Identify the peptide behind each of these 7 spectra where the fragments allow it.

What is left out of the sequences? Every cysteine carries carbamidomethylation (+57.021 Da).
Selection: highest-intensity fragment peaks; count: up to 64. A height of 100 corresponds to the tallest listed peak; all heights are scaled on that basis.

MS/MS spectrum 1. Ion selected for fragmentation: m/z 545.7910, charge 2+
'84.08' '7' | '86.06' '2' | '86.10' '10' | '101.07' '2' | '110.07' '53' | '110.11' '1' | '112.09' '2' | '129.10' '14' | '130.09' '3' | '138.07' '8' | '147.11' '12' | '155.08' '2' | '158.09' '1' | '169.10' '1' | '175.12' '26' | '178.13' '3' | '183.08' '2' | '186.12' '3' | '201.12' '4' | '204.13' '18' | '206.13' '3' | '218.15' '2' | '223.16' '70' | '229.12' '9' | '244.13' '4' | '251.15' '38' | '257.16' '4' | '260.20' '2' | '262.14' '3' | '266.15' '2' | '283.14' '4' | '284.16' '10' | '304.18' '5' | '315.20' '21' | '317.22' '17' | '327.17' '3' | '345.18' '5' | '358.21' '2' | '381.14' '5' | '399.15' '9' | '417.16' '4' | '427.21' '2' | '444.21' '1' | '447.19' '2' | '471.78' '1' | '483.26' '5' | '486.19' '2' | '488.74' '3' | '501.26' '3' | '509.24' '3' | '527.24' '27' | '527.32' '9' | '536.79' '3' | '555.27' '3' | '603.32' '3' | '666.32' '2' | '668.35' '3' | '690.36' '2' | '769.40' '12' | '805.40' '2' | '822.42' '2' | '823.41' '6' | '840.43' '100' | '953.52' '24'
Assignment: HIATLQHDR, 99%
Mods: none
Molecular formula: C46H75N17O14
Mass error: -0.5 ppm
Source protein: Glycerol-3-phosphate dehydrogenase [NAD(P)+] (gpsA, A0A2T4Y6I8)
Peak identities:
86.10	imm L/I
101.07	imm Q
110.07	imm H
112.09	imm R-NH3
158.09	y(1)-NH3
175.12	y(1)
223.16	a(2)
251.15	b(2)
304.18	b(3)-H2O
427.21	y(3)
536.79	parent-H2O^2
555.27	y(4)
668.35	y(5)
769.40	y(6)
822.42	y(7)-H2O
823.41	y(7)-NH3
840.43	y(7)
953.52	y(8)

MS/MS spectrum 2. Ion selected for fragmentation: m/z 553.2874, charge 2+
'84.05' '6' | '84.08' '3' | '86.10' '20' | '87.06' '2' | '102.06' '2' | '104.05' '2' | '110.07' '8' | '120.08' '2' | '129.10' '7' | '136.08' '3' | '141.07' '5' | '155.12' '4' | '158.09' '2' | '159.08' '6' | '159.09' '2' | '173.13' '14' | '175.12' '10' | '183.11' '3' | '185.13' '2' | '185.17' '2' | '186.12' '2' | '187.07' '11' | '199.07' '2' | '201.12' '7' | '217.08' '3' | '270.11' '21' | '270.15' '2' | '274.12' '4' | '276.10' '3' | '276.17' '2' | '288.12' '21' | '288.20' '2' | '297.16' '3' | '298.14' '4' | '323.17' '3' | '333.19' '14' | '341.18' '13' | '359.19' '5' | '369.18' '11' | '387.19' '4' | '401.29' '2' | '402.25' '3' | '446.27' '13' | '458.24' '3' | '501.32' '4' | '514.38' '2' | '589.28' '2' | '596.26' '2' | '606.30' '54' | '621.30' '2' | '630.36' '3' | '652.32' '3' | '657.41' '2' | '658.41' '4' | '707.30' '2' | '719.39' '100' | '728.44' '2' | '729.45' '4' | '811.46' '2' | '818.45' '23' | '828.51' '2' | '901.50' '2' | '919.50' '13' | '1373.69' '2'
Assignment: ADTVLCIGTR, 50%; ADTVICIGTR, 50%
I/L variants: identical fragment masses.
Peak identities under the best match:
86.10	imm L/I
158.09	y(1)-NH3
159.08	a(2)
173.13	internal-TV-CO
175.12	y(1)
183.11	internal-TV-H2O
187.07	b(2)
199.07	internal-DT-H2O
201.12	internal-TV
217.08	internal-DT
270.11	b(3)-H2O
274.12	internal-LC
276.17	y(2)
288.12	b(3)
333.19	y(3)
359.19	a(4)
369.18	b(4)-H2O
387.19	b(4)
446.27	y(4)
589.28	y(5)-NH3
606.30	y(5)
719.39	y(6)
818.45	y(7)
901.50	y(8)-H2O
919.50	y(8)

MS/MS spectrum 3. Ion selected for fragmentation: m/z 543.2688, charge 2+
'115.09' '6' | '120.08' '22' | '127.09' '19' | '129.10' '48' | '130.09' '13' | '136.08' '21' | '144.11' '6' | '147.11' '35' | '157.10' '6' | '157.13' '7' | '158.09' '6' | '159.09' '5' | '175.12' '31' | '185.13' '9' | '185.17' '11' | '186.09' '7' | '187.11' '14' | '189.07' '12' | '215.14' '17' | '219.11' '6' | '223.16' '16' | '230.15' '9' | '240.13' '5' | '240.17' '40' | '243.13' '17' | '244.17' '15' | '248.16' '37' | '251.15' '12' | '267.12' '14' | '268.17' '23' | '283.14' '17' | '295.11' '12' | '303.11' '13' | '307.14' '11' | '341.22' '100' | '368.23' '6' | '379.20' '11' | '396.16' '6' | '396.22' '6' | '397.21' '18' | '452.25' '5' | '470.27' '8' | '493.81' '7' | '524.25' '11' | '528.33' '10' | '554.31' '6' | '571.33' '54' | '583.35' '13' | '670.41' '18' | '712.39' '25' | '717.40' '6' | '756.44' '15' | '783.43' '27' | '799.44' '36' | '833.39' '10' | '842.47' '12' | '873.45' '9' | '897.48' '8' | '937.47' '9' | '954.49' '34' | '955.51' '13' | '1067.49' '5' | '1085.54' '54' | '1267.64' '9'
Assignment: MGNAEIEPPK, 99%
Mods: none
Molecular formula: C46H76N12O16S
Mass error: +0.7 ppm
Peak identities:
129.10	y(1)-H2O
130.09	y(1)-NH3
147.11	y(1)
189.07	b(2)
244.17	y(2)
303.11	b(3)
341.22	y(3)
452.25	y(4)-H2O
470.27	y(4)
583.35	y(5)
712.39	y(6)
783.43	y(7)
897.48	y(8)
937.47	y(9)-NH3
954.49	y(9)
1085.54	parent

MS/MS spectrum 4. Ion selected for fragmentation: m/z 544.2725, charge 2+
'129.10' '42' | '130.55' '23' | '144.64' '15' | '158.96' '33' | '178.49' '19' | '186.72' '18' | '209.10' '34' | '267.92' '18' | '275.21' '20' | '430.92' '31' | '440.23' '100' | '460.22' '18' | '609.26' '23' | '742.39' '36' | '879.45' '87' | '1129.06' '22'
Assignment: AHHLENNPR, 90%
Mods: none
Molecular formula: C45H70N18O14
Mass error: -1.3 ppm
Source protein: Pyridoxine/pyridoxamine 5'-phosphate oxidase (pdxH, A0A156TSK2)
Peak identities:
209.10	b(2)
440.23	y(7)^2
742.39	y(6)
879.45	y(7)

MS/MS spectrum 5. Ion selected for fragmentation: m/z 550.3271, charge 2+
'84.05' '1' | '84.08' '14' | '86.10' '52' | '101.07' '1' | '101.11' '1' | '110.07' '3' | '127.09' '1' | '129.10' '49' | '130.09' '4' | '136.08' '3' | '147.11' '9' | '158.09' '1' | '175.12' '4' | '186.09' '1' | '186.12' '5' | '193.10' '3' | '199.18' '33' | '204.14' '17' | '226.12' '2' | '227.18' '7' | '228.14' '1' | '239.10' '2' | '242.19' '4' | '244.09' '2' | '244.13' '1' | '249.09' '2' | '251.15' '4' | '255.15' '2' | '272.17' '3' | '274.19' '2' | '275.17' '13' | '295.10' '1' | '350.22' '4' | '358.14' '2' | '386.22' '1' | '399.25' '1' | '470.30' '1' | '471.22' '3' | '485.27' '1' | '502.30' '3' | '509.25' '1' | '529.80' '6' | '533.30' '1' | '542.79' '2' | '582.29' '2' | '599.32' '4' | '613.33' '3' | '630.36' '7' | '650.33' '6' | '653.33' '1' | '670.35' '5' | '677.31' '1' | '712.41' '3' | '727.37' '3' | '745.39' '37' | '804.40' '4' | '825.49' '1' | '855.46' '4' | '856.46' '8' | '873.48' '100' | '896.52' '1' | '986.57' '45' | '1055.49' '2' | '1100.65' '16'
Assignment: ILKDQNIAGK, 99%
Mods: none
Molecular formula: C48H86N14O15
Mass error: -0.1 ppm
Peak identities:
84.05	imm Q-NH3
84.08	imm K-NH3
86.10	imm L/I
101.07	imm Q
101.11	imm K
129.10	y(1)-H2O
130.09	y(1)-NH3
147.11	y(1)
186.12	y(2)-H2O
199.18	a(2)
204.14	y(2)
227.18	b(2)
228.14	internal-NI
242.19	internal-LK
244.09	internal-DQ
244.13	internal-KD
275.17	y(3)
358.14	internal-DQN
470.30	b(4)
471.22	internal-DQNI
485.27	y(5)-NH3
502.30	y(5)
613.33	y(6)-NH3
630.36	y(6)
712.41	b(6)
727.37	y(7)-H2O
745.39	y(7)
825.49	b(7)
855.46	y(8)-H2O
856.46	y(8)-NH3
873.48	y(8)
896.52	b(8)
986.57	y(9)

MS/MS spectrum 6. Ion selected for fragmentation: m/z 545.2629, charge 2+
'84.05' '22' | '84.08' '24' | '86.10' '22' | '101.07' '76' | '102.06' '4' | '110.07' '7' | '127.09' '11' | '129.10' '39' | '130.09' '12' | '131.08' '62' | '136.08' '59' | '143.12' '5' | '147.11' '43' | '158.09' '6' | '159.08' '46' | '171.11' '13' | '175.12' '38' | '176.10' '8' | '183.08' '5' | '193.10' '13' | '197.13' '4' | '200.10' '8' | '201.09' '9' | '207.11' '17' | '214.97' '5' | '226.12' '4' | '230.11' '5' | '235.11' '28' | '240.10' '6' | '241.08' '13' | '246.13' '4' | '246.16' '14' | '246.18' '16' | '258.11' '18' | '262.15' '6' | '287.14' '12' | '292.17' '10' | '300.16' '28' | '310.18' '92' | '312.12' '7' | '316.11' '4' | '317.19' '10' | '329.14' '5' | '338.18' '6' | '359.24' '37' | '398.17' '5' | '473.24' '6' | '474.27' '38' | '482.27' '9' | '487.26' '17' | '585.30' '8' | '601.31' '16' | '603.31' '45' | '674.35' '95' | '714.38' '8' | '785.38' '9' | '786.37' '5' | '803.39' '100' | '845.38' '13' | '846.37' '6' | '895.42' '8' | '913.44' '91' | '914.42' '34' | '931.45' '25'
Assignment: SAQEAEDLAR, 99%
Mods: none
Molecular formula: C43H72N14O19
Mass error: +1.3 ppm
Peak identities:
84.05	imm E-H2O
86.10	imm L/I
101.07	imm Q
102.06	imm E
131.08	a(2)
158.09	y(1)-NH3
159.08	b(2)
175.12	y(1)
183.08	internal-EA-H2O
200.10	internal-AQ
201.09	internal-EA
230.11	internal-QE-CO
240.10	internal-QE-H2O
246.16	y(2)
258.11	internal-QE
287.14	b(3)
300.16	internal-DLA
316.11	internal-AED
329.14	internal-AQE
359.24	y(3)
398.17	b(4)-H2O
474.27	y(4)
585.30	y(5)-H2O
603.31	y(5)
674.35	y(6)
785.38	y(7)-H2O
786.37	y(7)-NH3
803.39	y(7)
913.44	y(8)-H2O
914.42	y(8)-NH3
931.45	y(8)

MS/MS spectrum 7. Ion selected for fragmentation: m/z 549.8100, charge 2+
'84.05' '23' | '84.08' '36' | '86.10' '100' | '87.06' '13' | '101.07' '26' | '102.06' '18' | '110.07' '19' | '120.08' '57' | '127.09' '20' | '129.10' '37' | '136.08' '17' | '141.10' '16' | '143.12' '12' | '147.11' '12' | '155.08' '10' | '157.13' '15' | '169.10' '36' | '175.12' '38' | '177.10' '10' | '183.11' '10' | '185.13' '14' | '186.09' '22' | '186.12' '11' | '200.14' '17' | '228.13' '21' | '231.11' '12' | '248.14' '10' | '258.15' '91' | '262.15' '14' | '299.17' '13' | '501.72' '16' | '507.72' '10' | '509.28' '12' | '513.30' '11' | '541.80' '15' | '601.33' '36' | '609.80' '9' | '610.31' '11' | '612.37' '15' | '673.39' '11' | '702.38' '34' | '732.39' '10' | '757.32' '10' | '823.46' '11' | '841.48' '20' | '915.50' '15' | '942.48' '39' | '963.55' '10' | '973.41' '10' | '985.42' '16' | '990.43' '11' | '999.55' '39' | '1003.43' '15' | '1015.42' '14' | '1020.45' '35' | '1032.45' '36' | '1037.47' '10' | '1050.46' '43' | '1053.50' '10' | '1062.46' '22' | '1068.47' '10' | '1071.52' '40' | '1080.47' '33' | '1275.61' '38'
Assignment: GIKDVVTQPAA, 90%
Mods: none
Molecular formula: C48H83N13O16
Mass error: -2.4 ppm
Peak identities:
84.05	imm Q-NH3
84.08	imm K-NH3
86.10	imm L/I
101.07	imm Q
143.12	a(2)
258.15	y(3)
513.30	b(5)
612.37	b(6)
823.46	b(8)-H2O
841.48	b(8)

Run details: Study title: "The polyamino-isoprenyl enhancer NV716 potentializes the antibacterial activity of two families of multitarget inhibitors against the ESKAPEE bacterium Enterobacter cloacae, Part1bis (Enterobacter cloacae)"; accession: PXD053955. Organism of origin: Enterobacter cloacae. The study tests whether the membrane-permeabilizing enhancer NV716 lets oxadiazolone (OX) and cyclipostin/cyclophostin (CyC) inhibitors act on Enterobacter cloacae. It identifies their protein targets by click-chemistry activity-based protein profiling. Cultures were treated with alkyne probes iBPyneOX or CyC32yne plus NV716, or DMSO plus NV716 as the control. Biotin-clicked proteins were enriched on streptavidin and compared by label-free quantification. Experimental condition: strain: ATCC 23355; material: cell lysate; extract: streptavidin enrichment of click-labelled proteins. Peptides were produced with trypsin as the protease. Data acquired on Q Exactive Plus. Charge deconvolution was applied to those fragments whose charge was readable.